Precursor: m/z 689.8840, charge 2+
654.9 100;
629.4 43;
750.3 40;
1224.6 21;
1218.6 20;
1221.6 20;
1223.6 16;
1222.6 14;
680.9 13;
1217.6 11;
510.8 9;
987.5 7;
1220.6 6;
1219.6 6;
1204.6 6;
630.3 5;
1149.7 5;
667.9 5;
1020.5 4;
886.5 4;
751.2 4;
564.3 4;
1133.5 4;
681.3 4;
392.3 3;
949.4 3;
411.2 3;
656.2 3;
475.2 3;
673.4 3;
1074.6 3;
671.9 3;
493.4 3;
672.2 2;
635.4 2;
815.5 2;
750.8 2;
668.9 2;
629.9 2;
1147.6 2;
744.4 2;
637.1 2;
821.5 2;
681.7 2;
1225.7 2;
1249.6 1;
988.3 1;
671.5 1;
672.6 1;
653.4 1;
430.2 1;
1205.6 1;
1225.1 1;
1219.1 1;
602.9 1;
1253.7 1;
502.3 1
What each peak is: b1 (392.3); y4 (430.2); b2-H2O (475.2); b2 (493.4); b3 (564.3); y6 (629.4); b4 (635.4); parent-H2O²⁺ (680.9); b5 (750.3); y8 (815.5); y9 (886.5); b7 (949.4); y10 (987.5); y10 iso1 (988.3); b8 (1020.5); b9 (1133.5); b10 (1204.6); b10 iso1 (1205.6)
Suggested sequence: (+304.21)-STAADAQAIAR
Conf.: 0.99
PTMs: a TMTpro tag on the N-terminus
Chemical formula: C51[13C]7H100N16[15N]2O20
Precursor mass error: -0.2 ppm
Intensity explained: 33%
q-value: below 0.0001
Protein: ABC-type quaternary amine transporter (KY5_4461c, A0A291QCP8)
Order taken from the database: A6-Q7

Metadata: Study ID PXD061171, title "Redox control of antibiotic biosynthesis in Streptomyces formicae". The material is from Streptomyces formicae. The study examines how the formicamycin biosynthetic gene cluster in Streptomyces formicae is regulated by its pathway-specific regulators, including the redox-sensitive MarR-family repressor ForJ. Whole-cell proteomics compared wild type with a forJ deletion mutant grown on solid medium, using TMT16plex multiplexing with high-pH reversed-phase fractionation. Recorded for this sample: material: whole-cell biomass; medium: SFM agar; time: 5 days growth. Digestion was done with trypsin. Instrument used: Orbitrap Eclipse. Fragmentation used: CID. Low-resolution MS/MS; allow 0.5 m/z on fragment masses.